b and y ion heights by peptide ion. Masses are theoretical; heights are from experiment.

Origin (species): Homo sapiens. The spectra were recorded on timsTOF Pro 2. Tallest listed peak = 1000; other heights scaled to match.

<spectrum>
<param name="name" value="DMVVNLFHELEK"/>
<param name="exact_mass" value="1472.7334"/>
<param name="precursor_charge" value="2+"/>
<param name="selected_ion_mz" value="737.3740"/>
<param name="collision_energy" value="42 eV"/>
<mz_array>247.075 276.155 346.143 445.212 518.282 559.254 655.341 672.339 802.409 819.407 915.493 956.466 1029.536 1085.508 1128.605 1198.593 1227.673 1327.635</mz_array>
<intensity_array>935 290 238 313 369 584 285 47 192 252 196 93 308 393 1000 47 215 290</intensity_array>
<annotation>"b2" "y2" "b3" "b4" "y4" "b5" "y5" "b6" "y6" "b7" "y7" "b8" "y8" "b9" "y9" "b10" "y10" "b11"</annotation>
</spectrum>

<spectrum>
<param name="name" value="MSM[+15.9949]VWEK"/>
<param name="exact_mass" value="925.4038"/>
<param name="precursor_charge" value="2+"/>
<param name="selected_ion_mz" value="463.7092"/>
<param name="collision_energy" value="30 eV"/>
<mz_array>366.115 462.235 561.303 708.339 795.371</mz_array>
<intensity_array>767 800 678 800 1000</intensity_array>
<annotation>"b3" "y3" "y4" "y5" "y6"</annotation>
</spectrum>

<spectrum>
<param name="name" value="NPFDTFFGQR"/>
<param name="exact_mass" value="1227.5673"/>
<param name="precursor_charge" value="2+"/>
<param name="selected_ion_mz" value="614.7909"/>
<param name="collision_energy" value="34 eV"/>
<mz_array>303.178 359.171 360.199 474.198 507.267 575.246 654.336 755.383 870.410 1017.479 1114.532</mz_array>
<intensity_array>516 485 443 598 1000 639 649 907 567 701 587</intensity_array>
<annotation>"y2" "b3" "y3" "b4" "y4" "b5" "y5" "y6" "y7" "y8" "y9"</annotation>
</spectrum>

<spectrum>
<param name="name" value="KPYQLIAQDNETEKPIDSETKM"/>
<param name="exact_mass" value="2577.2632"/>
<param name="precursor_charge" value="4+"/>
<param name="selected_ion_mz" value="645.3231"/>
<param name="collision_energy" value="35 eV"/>
<mz_array>226.155 315.684 379.201 460.723 508.244 517.277 595.276 630.361 639.816 704.337 710.303 743.445 761.359 814.482 818.872 823.387 882.901 918.420 920.439 942.541 974.962 1048.534 1057.568 1177.577 1278.625 1300.653 1407.667</mz_array>
<intensity_array>368 506 787 310 389 406 410 1000 356 289 414 260 176 368 368 251 347 264 665 268 310 142 260 142 222 251 146</intensity_array>
<annotation>"b2" "b5++" "y3" "y8++" "y4" "b4" "y5" "b5" "y11++" "y12++" "y6" "b6" "y13++" "b7" "y14++" "y7" "y15++" "y16++" "y8" "b8" "y17++" "y9" "b9" "y10" "y11" "b11" "y12"</annotation>
</spectrum>